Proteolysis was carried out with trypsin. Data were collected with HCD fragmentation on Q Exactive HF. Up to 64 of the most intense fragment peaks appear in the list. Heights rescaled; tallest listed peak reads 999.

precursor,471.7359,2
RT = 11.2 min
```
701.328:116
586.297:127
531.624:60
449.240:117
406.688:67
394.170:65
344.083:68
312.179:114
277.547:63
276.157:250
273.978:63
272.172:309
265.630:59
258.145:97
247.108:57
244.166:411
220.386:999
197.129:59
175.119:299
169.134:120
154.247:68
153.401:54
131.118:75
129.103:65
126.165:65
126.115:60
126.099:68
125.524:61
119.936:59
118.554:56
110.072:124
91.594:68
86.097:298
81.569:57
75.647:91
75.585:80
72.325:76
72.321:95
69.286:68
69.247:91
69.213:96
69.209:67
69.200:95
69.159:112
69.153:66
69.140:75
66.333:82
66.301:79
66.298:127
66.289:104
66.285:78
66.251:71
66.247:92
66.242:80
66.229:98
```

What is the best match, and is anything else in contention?
LQDHHHR
Match probability: 0.99

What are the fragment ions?
175.119 → y1 +R
312.179 → y2 +H
449.240 → y3 +H
586.297 → y4 +H
701.328 → y5 +D
86.097 → immonium L/I
110.072 → immonium H

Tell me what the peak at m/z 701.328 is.
mz=701.328; ion=y5; description=the last 5 residues (DHHHR), charge 1+